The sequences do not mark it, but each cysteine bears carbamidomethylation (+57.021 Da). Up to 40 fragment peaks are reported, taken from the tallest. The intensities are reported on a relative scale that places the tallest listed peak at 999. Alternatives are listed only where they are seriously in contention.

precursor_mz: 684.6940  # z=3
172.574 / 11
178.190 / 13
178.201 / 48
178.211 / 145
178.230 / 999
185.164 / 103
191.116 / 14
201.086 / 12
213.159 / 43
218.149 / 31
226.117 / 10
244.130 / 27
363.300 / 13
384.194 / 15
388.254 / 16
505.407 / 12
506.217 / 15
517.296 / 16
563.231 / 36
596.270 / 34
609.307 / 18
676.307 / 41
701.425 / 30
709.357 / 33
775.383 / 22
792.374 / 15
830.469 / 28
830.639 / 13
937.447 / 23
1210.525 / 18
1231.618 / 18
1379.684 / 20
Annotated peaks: {"218.15": "y(2) +AK", "388.25": "y(4) +AV", "517.30": "y(5) +E", "701.43": "y(7) +AL", "830.47": "y(8) +E", "1231.62": "y(12)", "213.16": "b(2) +LV", "185.16": "a(2)"}
Plausible peptides:
1. LVAFDKFDNTAEALEAVAK [highly likely, 90%]
Modifications: none | Molecular formula: C93H146N22O30 | Error: +1.3 ppm | Matched intensity: 15% | Cleavages seen: 7 of 18 | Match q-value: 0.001 | Residues the ladder does not order: L1-V2, A3-F7, D8-A11, A13-L14, A16-V17, A18-K19
Looks chimeric with: LTEDHIPMLTEVLGDEDK (3+), giving y(5) 563.23, b(5) 596.27, y(7) 775.38, b(8) 937.45, b(12) 1379.68

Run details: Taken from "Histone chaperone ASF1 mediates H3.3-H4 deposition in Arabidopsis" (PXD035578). Species: Arabidopsis thaliana. The sample: strain: Col-0; method: IP-MS, 140 min gradient, Orbitrap. The enzyme used for digestion was trypsin. Acquired with HCD fragmentation.